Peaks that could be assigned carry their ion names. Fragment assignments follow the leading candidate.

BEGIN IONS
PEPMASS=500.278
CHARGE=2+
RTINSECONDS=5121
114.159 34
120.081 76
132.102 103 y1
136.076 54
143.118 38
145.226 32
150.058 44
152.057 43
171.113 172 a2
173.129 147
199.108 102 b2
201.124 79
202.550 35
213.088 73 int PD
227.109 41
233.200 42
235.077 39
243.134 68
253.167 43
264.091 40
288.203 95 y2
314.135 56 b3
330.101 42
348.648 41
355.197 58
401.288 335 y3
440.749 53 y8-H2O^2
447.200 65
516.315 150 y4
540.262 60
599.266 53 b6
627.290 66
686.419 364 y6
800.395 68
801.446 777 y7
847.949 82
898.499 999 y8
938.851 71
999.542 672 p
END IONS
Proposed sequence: TPDGIDLRL (confidence 99%)
PTMs: none
Calculated monoisotopic mass: 998.5397 Da
Backbone bonds with an ion: 7 of 8
Protein: Carnitine O-palmitoyltransferase 1, liver isoform (CPT1A, P50416)
Position in protein: 15-23
Organism: Homo sapiens
Precursor neutral mass: 998.541 Da

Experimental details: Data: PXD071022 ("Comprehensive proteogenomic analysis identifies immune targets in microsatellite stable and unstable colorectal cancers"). Sampled organism(s): Homo sapiens. Experimental condition: material: primary tumor tissue (rectum); clinical group: rectum adenocarcinoma; extract: HLA class I peptides (W6/32 immunoprecipitation). The experiment did not involve protease digestion of the sample. The mass spectrometer was Orbitrap Ascend.